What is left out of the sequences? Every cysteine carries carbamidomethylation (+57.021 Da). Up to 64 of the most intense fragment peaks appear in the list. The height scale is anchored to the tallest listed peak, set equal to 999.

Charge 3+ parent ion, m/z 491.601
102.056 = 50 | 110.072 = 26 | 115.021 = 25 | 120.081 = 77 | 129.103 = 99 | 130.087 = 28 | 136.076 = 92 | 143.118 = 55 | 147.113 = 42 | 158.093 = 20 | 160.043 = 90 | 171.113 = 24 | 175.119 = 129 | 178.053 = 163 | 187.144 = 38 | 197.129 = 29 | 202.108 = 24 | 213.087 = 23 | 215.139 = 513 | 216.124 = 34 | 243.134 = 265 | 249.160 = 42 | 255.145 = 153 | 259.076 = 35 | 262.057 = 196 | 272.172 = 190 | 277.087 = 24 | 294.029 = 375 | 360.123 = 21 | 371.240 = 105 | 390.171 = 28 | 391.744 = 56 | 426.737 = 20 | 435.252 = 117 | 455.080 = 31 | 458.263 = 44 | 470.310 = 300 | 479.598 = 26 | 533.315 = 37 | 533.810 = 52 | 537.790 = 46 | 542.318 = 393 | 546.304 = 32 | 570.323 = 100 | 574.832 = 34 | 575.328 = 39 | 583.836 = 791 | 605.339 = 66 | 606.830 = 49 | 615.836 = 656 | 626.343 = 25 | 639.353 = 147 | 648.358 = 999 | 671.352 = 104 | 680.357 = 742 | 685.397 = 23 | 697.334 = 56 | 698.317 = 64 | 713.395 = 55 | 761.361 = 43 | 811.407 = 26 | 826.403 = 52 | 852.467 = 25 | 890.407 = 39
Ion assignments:
m/z 102.056: immonium E
m/z 158.093: y1-NH3
m/z 175.119: y1
m/z 197.129: internal VP
m/z 215.139: a2
m/z 243.134: b2
m/z 255.145: y2-NH3
m/z 259.076: internal EM[+15.9949]-H2O
m/z 272.172: y2
m/z 277.087: internal EM[+15.9949]
m/z 371.240: y3
m/z 390.171: b3
m/z 426.737: y7-NH3^2+
m/z 435.252: y7^2+
m/z 470.310: y4
m/z 533.315: y9-H2O^2+
m/z 533.810: y9-NH3^2+
m/z 542.318: y9^2+
m/z 583.836: y10-CH4SO^2+
m/z 606.830: y10-H2O^2+
m/z 615.836: y10^2+
m/z 648.358: y11-CH4SO^2+
m/z 671.352: y11-H2O^2+
m/z 680.357: y11^2+
m/z 713.395: y6
m/z 852.467: y7-NH3
Proposed sequence: IEM[+15.9949]TLRQDVVPR (99%)
Modifications: oxidation on M3
Molecular formula: C62H109N19O20S
Theoretical neutral mass: 1471.7817 Da
Explained intensity: 71%
Bonds covered: 9 of 11
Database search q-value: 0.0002
Protein match: Peptidyl-prolyl cis-trans isomerase (Esi_0014_0052, D8LET8)
Observed mass: 1471.781 Da

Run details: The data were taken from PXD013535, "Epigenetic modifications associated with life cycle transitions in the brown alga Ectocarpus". Organism of origin: Ectocarpus siliculosus. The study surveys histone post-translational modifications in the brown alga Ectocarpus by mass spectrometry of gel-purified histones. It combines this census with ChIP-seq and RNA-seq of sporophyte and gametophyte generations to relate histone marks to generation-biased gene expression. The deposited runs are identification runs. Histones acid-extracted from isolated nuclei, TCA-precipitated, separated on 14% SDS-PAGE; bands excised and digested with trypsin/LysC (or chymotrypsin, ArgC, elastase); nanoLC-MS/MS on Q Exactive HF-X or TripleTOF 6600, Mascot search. The sample: strain: Ec32; material: histones from isolated nuclei; extract: acid-extracted histones, SDS-PAGE gel band, protease digest. The proteins underwent trypsin digestion. Instrument: Q Exactive HF-X, HCD.